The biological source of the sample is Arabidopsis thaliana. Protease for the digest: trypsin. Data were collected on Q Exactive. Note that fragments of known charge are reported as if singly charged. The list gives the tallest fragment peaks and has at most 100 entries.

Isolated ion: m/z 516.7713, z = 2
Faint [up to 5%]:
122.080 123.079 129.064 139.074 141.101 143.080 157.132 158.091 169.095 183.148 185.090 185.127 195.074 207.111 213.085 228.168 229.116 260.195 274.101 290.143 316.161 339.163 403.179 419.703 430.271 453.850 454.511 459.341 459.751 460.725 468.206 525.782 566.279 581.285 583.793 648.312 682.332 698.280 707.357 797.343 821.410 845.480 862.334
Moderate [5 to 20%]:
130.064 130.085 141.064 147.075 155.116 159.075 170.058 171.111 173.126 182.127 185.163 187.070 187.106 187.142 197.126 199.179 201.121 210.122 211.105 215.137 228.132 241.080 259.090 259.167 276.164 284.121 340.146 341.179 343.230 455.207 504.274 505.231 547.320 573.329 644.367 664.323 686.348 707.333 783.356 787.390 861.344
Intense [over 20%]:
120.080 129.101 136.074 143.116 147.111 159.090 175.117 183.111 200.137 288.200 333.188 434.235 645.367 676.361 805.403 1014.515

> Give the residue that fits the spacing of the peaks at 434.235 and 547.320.
The interval measures 113.085 and matches leucine or isoleucine (L/I), residue mass 113.084.

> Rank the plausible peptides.
#1 QVEELTWK [near certain]

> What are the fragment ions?
129.101 y1-H2O; 130.085 y1-NH3; 147.111 y1; 159.090 Imm-W; 200.137 a2; 210.122 b2-H2O; 211.105 b2-NH3; 228.132 b2; 316.161 y2-NH3; 333.188 y2; 339.163 b3-H2O; 340.146 b3-NH3; 434.235 y3; 468.206 b4-H2O; 547.320 y4; 581.285 b5-H2O; 676.361 y5; 682.332 b6-H2O; 787.390 y6-H2O; 805.403 y6

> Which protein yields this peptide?
Myosin-14 (XI-H, F4JM19), residues 903 to 910; number of other genes with the same peptide: 4.

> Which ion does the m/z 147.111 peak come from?
That peak, m/z 147.111, is y1: the last residue (K), charge 1+.

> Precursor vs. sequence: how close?
Using the theoretical m/z of 516.7717, one obtains an error of -0.7 ppm.